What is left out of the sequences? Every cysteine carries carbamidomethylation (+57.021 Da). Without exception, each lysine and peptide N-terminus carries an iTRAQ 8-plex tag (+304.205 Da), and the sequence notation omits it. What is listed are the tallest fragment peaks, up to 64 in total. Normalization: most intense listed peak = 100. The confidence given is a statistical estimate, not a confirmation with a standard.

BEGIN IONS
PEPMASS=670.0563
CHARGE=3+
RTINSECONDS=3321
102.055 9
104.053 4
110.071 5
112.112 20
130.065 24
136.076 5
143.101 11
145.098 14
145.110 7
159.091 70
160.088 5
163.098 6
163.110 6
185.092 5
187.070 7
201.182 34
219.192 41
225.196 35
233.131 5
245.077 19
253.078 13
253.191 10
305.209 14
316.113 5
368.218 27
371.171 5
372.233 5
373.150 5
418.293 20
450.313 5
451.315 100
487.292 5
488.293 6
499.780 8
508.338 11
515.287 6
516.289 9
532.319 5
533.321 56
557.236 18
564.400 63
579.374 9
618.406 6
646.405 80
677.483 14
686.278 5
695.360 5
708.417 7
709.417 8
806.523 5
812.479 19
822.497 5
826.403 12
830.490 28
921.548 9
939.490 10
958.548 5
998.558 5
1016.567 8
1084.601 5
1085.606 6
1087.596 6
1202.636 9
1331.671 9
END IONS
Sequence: LDLPSWADELIK (prob. 99%)
Mods: only the fixed ones
Error: -1.6 ppm
Intensity explained: 60%
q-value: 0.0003
Observed mass: 2007.147 Da
Fragment matches:
- 102.06: imm(E)
- 159.09: imm(W)
- 185.09: int(PS)
- 187.07: int(AD)
- 245.08: int(DE)
- 305.21: intact tag
- 316.11: int(ADE)
- 371.17: int(PSW)
- 373.15: int(WAD)
- 418.29: b(1)
- 451.32: y(1)
- 533.32: b(2)
- 557.24: int(PSWAD)
- 564.40: y(2)
- 618.41: a(3)
- 646.41: b(3)
- 677.48: y(3)
- 686.28: int(PSWADE)
- 806.52: y(4)
- 812.48: b(5)-H2O
- 830.49: b(5)
- 921.55: y(5)
- 998.56: b(6)-H2O
- 1016.57: b(6)
- 1087.60: b(7)
- 1202.64: b(8)
- 1331.67: b(9)

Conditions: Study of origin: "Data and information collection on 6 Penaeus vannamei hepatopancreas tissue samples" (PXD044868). Source species: Penaeus vannamei. Recorded for this sample: material: hepatopancreas; treatment: white spot syndrome virus infection; time: 12 h post infection. The sample was digested using trypsin. The data come from Q Exactive HF.